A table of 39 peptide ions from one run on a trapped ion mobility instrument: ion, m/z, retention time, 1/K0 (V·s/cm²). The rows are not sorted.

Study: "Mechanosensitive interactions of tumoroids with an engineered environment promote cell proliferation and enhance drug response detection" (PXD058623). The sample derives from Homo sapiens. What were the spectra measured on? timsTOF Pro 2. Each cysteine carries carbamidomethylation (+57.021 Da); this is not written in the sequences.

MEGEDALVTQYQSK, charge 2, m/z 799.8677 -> 1/K0 1.017, RT 20.8 min
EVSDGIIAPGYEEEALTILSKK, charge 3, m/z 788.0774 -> 1/K0 0.993, RT 38.7 min
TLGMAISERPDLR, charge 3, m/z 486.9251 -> 1/K0 0.789, RT 22.0 min
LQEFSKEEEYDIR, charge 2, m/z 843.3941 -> 1/K0 1.128, RT 18.5 min
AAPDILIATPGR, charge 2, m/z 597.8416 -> 1/K0 0.896, RT 27.6 min
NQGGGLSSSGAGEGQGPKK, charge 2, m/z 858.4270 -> 1/K0 1.111, RT 6.3 min
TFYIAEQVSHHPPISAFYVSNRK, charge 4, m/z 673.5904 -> 1/K0 0.922, RT 30.7 min
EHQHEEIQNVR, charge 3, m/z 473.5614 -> 1/K0 0.761, RT 6.6 min
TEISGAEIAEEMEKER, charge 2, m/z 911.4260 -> 1/K0 1.167, RT 28.0 min
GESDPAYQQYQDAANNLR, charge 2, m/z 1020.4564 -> 1/K0 1.113, RT 22.7 min
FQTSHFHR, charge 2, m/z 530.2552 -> 1/K0 0.848, RT 7.6 min
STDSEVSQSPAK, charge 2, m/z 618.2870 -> 1/K0 0.865, RT 6.6 min
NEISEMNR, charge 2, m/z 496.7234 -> 1/K0 0.798, RT 10.1 min
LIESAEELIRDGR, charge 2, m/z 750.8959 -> 1/K0 1.041, RT 26.8 min
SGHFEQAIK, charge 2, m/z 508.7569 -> 1/K0 0.842, RT 9.0 min
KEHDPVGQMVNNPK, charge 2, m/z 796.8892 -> 1/K0 1.031, RT 9.5 min
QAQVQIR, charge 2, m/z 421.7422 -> 1/K0 0.769, RT 9.3 min
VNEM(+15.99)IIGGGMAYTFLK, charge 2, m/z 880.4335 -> 1/K0 1.083, RT 36.6 min
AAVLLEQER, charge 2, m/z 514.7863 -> 1/K0 0.834, RT 17.3 min
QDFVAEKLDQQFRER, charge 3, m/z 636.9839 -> 1/K0 0.891, RT 27.8 min
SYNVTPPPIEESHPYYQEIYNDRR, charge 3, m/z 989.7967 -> 1/K0 1.021, RT 26.6 min
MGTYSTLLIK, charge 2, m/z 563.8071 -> 1/K0 0.877, RT 27.2 min
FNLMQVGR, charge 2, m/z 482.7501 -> 1/K0 0.789, RT 28.2 min
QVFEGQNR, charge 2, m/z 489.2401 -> 1/K0 0.784, RT 8.7 min
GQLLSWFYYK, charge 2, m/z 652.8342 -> 1/K0 0.928, RT 39.2 min
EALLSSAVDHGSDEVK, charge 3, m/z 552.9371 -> 1/K0 0.847, RT 18.8 min
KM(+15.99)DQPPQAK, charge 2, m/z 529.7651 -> 1/K0 0.791, RT 4.6 min
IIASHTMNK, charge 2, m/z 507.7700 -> 1/K0 0.837, RT 5.9 min
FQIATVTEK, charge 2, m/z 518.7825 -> 1/K0 0.842, RT 20.8 min
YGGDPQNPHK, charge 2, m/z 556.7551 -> 1/K0 0.817, RT 5.4 min
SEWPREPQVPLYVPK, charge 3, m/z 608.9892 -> 1/K0 0.874, RT 30.9 min
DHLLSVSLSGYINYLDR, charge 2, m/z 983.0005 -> 1/K0 1.159, RT 39.8 min
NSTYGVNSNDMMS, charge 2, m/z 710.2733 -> 1/K0 0.942, RT 20.5 min
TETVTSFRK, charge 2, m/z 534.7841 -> 1/K0 0.841, RT 9.3 min
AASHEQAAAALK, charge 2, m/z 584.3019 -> 1/K0 0.913, RT 7.0 min
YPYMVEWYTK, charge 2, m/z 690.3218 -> 1/K0 0.962, RT 33.6 min
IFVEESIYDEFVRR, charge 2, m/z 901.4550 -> 1/K0 1.147, RT 36.3 min
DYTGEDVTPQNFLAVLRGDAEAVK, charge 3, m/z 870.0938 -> 1/K0 1.054, RT 42.1 min
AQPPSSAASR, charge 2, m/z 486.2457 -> 1/K0 0.787, RT 5.5 min